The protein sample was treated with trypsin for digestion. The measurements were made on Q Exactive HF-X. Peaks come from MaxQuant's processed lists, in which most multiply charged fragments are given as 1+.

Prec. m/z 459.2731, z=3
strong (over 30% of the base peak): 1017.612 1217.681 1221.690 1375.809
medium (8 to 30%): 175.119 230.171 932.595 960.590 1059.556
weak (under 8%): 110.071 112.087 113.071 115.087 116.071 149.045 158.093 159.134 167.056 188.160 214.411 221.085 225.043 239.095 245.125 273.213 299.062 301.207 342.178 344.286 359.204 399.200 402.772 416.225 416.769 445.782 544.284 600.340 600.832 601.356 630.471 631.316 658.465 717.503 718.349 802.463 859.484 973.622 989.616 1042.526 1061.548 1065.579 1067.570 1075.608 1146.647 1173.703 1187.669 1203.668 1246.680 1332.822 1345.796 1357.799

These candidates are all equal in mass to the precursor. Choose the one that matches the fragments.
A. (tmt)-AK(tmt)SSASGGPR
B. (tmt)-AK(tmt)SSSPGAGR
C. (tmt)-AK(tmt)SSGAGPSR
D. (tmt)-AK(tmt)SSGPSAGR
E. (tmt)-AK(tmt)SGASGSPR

(tmt)-AK(tmt)SSGAGPSR, labeled C. Ion matches (b and y): 9 for A, 9 for B, 13 for C, 9 for D and 11 for E.

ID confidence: secure
Ion assignments: 112.087 imm. R-NH3 | 158.093 y1-NH3 | 175.119 y1 | 230.171 cleaved tag | 245.125 y2-NH3 | 273.213 a1 | 301.207 b1 | 342.178 y3-NH3 | 359.204 y3 | 399.200 y4-NH3 | 416.225 y4 | 416.769 b4^2+ | 544.284 y6 | 601.356 b9^2+ | 630.471 a2 | 631.316 y7 | 658.465 b2 | 717.503 a3 | 718.349 y8 | 932.595 a6 | 960.590 b6 | 989.616 a7 | 1017.612 b7 | 1075.608 y9 | 1375.809 prec